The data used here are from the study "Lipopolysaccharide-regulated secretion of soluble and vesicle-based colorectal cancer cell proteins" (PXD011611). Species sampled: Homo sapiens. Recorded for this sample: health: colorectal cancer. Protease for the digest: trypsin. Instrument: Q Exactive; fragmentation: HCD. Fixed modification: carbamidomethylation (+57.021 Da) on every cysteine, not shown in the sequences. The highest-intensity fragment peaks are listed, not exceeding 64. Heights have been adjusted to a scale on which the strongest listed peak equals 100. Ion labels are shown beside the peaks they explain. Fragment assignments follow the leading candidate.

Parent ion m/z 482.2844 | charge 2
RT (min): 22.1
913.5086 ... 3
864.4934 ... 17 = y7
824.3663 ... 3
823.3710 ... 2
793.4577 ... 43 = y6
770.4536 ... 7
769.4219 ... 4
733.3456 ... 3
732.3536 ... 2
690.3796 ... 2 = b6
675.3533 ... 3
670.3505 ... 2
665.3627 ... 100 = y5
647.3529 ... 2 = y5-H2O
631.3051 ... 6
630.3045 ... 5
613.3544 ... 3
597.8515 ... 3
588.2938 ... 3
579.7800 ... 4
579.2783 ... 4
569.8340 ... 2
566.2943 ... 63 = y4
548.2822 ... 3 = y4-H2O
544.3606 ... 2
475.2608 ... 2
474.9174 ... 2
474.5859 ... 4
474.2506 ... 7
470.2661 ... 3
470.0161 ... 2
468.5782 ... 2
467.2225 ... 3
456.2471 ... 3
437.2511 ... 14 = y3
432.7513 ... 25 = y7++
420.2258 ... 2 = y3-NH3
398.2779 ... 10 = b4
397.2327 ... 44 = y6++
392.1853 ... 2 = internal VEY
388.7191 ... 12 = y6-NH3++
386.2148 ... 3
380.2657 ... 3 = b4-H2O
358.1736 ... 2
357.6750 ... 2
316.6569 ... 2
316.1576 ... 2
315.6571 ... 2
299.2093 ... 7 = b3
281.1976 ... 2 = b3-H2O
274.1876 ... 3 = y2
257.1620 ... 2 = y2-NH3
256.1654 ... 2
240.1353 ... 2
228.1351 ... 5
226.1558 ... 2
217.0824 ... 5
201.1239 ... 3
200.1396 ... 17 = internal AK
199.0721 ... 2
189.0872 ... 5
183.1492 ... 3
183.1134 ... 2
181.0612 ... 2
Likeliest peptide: VAKVEYVR
Match confidence: near certain
Other possibilities: n/a
Modifications: none
Calculated mass: 962.5549 Da
Precursor mass error: -0.7 ppm
Share of listed intensity explained: 74%
Backbone bonds with an ion: 6 of 7
Source protein: Platelet-derived growth factor subunit A (PDGFA, P04085)
Species: Homo sapiens
Order taken from the database: V7-R8